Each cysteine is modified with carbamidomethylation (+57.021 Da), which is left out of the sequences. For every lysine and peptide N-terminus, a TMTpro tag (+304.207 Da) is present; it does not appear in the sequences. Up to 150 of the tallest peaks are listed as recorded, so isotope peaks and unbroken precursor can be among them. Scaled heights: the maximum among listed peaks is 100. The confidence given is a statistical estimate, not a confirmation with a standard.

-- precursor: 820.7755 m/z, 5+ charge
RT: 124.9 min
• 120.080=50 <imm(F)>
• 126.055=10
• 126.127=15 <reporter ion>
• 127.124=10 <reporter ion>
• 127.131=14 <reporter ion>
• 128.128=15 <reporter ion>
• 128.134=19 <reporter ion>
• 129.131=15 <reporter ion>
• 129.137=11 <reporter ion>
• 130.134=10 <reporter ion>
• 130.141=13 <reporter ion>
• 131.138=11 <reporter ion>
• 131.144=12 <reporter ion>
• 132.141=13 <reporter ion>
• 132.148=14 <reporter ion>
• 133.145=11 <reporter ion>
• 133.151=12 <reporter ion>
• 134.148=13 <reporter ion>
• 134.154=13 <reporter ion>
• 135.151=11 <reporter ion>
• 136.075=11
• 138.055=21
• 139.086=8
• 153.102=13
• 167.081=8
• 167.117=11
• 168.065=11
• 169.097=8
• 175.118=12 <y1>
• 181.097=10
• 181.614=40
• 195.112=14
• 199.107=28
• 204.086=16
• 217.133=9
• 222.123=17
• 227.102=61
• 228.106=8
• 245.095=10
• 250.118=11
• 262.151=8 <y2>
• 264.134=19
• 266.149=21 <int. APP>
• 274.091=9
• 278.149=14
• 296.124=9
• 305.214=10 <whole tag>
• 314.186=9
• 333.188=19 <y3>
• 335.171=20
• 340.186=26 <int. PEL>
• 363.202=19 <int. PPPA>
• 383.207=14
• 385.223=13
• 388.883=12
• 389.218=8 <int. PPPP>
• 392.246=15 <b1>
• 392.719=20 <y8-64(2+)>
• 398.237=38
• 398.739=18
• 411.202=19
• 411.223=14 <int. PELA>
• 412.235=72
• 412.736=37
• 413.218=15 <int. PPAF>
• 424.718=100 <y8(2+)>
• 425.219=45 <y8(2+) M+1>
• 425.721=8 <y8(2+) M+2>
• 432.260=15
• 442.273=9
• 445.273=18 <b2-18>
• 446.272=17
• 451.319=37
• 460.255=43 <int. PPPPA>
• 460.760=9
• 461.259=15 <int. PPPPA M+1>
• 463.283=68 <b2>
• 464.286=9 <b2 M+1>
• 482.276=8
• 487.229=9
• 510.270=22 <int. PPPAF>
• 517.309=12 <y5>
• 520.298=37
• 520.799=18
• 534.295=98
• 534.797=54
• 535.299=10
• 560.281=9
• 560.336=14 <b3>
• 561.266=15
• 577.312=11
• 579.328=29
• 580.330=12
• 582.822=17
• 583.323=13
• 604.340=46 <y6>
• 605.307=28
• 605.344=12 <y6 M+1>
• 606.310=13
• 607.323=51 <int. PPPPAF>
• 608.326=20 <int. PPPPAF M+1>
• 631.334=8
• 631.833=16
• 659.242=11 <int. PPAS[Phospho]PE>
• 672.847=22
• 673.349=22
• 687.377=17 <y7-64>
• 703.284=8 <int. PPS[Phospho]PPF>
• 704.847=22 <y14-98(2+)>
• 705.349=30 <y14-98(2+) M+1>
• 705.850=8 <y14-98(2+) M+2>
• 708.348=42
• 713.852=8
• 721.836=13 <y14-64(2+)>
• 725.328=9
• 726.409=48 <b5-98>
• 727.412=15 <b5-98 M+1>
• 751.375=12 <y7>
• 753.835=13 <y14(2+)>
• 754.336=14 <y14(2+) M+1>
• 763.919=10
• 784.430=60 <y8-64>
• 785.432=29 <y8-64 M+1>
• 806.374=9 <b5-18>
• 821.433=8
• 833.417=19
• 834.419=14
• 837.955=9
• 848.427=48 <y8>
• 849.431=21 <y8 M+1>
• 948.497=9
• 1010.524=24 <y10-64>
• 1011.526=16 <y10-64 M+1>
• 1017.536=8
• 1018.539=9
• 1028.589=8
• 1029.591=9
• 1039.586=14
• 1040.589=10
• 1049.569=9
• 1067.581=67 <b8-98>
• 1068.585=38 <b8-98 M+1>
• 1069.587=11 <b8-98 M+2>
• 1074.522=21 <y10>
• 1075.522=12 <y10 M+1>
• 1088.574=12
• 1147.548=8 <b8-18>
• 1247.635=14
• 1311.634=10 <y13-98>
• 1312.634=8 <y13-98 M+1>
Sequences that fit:
1. SAPPS[Phospho]PPFPPPPAFPELAACT[Phospho]PPAS[Phospho]PEPM[Oxidation]SALASR - high
Chemical formula: C169[13C]7H271N40[15N]2O60P3S2 | Calculated monoisotopic mass: 4098.8276 Da | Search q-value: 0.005 | Protein match: Palladin (PALLD, Q8WX93) | Residues: 684-718 | Organism: Homo sapiens

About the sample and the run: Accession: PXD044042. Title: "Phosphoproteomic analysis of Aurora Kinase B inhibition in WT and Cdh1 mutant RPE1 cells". The material is from Homo sapiens. The sample: strain: RPE1; material: cells; tmt mix: wild type and Cdh1 mutant, barasertib and untreated. Digest: trypsin. Precursors were fragmented using HCD; instrument: Orbitrap Eclipse.